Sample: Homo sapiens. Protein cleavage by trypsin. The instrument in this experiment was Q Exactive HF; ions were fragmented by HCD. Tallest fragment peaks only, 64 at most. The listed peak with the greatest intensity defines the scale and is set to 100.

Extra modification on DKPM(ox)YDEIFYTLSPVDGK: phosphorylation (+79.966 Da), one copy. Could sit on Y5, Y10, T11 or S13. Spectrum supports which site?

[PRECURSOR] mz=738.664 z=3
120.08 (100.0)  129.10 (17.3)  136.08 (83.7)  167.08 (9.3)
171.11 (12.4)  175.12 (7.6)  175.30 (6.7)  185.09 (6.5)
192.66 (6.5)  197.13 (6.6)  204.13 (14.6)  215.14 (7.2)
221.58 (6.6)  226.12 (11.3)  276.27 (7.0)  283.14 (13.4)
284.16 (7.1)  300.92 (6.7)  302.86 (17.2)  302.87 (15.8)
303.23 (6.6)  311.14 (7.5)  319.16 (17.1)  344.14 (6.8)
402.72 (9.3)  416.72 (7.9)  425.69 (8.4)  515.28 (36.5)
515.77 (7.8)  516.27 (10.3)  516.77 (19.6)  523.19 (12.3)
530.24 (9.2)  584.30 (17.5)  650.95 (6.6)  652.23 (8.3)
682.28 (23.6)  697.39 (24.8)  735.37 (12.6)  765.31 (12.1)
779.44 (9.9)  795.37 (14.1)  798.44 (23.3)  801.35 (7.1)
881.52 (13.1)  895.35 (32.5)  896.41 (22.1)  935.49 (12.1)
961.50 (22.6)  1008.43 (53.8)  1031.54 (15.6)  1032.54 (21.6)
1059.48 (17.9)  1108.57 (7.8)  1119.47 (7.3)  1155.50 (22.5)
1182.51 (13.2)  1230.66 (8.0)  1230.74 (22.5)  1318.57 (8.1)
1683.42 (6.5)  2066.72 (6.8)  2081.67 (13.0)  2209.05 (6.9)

Site assignment: S13 (DKPM(ox)YDEIFYTLS(ph)PVDGK). The fragment evidence, y6 at 682.28 and y7 at 795.37, agrees with S13 but not with T11. Checked against y6 at 682.28, y7 at 795.37 and y8 at 896.41: S13 fits, no fit for Y10. When tested against y6 at 682.28, b7 at 895.35 and b8 at 1008.43, the placement at S13 holds and the placement at Y5 does not.

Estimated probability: 0.99
Marked peaks: 120.08 (F immonium), 129.10 (y1-H2O), 136.08 (Y immonium), 197.13 (internal-PV), 204.13 (y2), 215.14 (internal-TL), 226.12 (b2-H2O), 283.14 (internal-FY-CO), 311.14 (internal-FY), 319.16 (y3), 515.28 (y5), 523.19 (internal-PM(ox)YD), 530.24 (y9 2+), 584.30 (y6-H3PO4), 652.23 (internal-PM(ox)YDE), 682.28 (y6), 697.39 (y7-H3PO4), 765.31 (internal-PM(ox)YDEI), 795.37 (y7), 798.44 (y8-H3PO4), 895.35 (b7), 896.41 (y8), 961.50 (y9-H3PO4), 1008.43 (b8), 1059.48 (y9), 1108.57 (y10-H3PO4), 1155.50 (b9), 1318.57 (b10)